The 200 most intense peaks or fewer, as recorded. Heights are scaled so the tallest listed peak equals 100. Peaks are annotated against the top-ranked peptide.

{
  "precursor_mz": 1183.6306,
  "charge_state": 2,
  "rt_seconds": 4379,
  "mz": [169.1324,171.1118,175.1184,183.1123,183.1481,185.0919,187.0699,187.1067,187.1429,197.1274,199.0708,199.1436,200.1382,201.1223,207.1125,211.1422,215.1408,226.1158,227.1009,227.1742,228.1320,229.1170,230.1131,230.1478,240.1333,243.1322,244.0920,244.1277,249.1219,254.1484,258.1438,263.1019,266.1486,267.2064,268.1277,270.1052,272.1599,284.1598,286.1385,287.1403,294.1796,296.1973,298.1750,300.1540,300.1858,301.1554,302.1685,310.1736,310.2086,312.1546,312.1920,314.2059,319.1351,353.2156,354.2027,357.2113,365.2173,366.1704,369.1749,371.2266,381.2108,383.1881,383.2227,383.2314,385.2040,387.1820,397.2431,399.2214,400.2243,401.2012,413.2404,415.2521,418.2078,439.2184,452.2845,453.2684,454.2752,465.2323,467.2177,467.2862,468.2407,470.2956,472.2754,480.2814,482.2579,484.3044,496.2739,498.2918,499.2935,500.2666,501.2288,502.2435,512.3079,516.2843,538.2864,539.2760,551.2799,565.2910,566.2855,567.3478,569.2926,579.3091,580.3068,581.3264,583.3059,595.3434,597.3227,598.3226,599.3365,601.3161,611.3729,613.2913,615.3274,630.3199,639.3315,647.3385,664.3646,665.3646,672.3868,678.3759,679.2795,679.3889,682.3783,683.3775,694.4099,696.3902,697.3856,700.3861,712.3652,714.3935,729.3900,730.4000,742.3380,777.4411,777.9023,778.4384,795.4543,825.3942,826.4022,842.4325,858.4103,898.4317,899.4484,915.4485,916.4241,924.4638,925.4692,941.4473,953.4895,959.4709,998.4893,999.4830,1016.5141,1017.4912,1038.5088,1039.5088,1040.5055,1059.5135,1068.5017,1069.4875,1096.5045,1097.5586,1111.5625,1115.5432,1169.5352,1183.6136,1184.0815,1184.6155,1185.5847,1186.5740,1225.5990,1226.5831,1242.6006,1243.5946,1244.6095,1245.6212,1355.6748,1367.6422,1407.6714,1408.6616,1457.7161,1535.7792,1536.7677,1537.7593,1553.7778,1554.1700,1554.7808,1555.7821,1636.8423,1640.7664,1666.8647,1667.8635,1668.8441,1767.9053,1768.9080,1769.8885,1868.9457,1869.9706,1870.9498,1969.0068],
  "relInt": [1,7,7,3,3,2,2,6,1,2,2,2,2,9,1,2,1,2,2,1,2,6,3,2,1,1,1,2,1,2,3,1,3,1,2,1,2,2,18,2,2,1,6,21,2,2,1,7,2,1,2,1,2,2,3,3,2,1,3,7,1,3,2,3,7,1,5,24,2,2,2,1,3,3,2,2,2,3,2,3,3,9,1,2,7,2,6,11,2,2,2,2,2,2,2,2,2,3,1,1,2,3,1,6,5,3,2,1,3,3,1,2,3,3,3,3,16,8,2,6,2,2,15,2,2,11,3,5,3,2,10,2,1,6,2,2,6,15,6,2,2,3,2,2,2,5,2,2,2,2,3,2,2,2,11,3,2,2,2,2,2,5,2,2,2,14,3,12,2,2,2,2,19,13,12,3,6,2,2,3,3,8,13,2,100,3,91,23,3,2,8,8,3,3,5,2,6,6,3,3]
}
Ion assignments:
mz,ion
310.1736,y2
439.2184,y3
538.2864,y4
639.3315,y5
825.3942,y6
924.4638,y7
1038.5088,y8
1185.5847,y9
1242.6006,y10
1355.6748,y11
1553.7778,y13
1666.8647,y14
1767.9053,y15
1868.9457,y16
171.1118,b2
300.1540,b3
399.2214,b4
498.2918,b5
599.3365,b6
700.3861,b7
613.2913,y10-NH3++
1535.7792,y13-H2O
1536.7677,y13-NH3
381.2108,b4-H2O
480.2814,b5-H2O
581.3264,b6-H2O
682.3783,b7-H2O
795.4543,b8-H2O
272.1599,a3
371.2266,a4
470.2956,a5
672.3868,a7
183.1123,internal-VT-H2O
183.1481,internal-IP-CO
187.0699,internal-GE
199.1436,internal-VV
201.1223,internal-VT
211.1422,internal-IP
229.1170,internal-EV
258.1438,internal-VE[+57.0215]-CO
268.1277,internal-VE[+57.0215]-H2O
284.1598,internal-VTT-H2O
286.1385,internal-VE[+57.0215]
294.1796,internal-TIP-H2O
302.1685,internal-VTT
312.1920,internal-TIP
385.2040,internal-GEVV
413.2404,internal-TTIP
415.2521,internal-VTTI
418.2078,internal-GFNV
501.2288,internal-NVE[+57.0215]T
630.3199,internal-PTIGFN
287.1403,internal-VE[+57.0215] iso1
301.1554,b3 iso1
400.2243,b4 iso1
499.2935,b5 iso1
683.3775,b7-H2O iso1
826.4022,y6 iso1
925.4692,y7 iso1
1039.5088,y8 iso1
1040.5055,y8 iso2
1243.5946,y10 iso1
1537.7593,y13-NH3 iso1
1554.7808,y13 iso1
1555.7821,y13 iso2
1667.8635,y14 iso1
1768.9080,y15 iso1
Putative peptide: LGEVVTTIPTIGFNVE[+57.0215]TVEYK, 90%
Elemental formula: C108H172N24O35
Error: +2.1 ppm
Share of listed intensity explained: 60%
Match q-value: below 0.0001
Taxon: Phaeodactylum tricornutum
Residues whose order the peaks leave open: L1-G2, P9-T10, Y20-K21

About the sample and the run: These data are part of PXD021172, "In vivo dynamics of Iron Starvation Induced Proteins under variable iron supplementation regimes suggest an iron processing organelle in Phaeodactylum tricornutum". Derived from Phaeodactylum tricornutum. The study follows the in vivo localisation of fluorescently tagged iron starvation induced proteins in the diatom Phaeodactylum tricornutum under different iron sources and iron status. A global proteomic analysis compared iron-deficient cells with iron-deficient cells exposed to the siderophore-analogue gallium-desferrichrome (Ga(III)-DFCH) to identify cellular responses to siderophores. Sample conditions: material: cells. Digest: trypsin. Instrument used: Q Exactive Plus.